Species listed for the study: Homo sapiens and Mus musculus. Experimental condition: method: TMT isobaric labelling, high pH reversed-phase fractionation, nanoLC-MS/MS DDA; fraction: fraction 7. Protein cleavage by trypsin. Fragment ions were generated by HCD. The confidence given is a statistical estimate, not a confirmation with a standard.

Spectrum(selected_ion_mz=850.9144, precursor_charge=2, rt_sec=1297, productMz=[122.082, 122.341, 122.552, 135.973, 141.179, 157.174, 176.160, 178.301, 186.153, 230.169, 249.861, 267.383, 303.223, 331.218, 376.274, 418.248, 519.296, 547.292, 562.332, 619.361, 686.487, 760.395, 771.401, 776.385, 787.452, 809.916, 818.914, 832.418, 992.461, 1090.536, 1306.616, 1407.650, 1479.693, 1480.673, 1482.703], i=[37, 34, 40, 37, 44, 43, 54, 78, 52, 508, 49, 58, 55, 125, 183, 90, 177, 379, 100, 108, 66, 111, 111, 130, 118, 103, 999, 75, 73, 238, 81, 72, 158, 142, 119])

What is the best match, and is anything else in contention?
(+229.16)-TSEPTSC(+57.02)M(+15.99)GEK(+229.16) (confidence 0.99)

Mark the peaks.
- 376.274: y1
- 562.332: y3
- 331.218: b1
- 418.248: b2
- 547.292: b3
- 832.418: b6
- 992.461: b7
- 1090.536: y8-CH4SO
- 1306.616: y10-CH4SO
- 303.223: a1
- 519.296: a3
- 818.914: precursor-CH4SO²⁺
- 230.169: cleaved tag

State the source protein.
NAC-alpha domain-containing protein 1 (Nacad, Q5SWP3, Mus musculus), residues 964 to 974.

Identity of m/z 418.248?
The ion observed at m/z 418.248 is b2. It represents the first 2 residues (TS), charge 1+.

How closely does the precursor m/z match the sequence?
Using the theoretical m/z of 850.9154, one obtains an error of -1.2 ppm.

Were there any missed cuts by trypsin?
None present.